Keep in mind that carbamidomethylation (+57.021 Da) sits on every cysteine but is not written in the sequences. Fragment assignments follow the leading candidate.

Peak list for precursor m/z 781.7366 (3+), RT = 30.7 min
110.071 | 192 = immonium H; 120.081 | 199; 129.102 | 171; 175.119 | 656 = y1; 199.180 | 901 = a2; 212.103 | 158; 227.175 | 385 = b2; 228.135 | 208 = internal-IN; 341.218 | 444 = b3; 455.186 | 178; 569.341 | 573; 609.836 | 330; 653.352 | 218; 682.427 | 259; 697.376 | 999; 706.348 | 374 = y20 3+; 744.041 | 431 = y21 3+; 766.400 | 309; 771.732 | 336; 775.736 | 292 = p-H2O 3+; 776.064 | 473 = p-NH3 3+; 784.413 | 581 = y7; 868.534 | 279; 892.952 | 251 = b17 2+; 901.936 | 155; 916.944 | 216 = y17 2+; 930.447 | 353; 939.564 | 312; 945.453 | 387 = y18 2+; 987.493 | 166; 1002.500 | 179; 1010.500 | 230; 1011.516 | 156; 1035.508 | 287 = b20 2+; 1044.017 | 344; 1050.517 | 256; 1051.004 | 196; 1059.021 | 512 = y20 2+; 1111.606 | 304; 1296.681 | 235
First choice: IINLGPVHPGPLSPEPQPMGVR + a calcium ion in place of two protons (+37.947 Da) (site open)
Estimated confidence: 40%
Alternatives: another sequence or form [60%]

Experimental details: In terms of species, the sample is from Homo sapiens. The digest was prepared with trypsin. Fragment spectra were generated by HCD and measured on Orbitrap Fusion Lumos.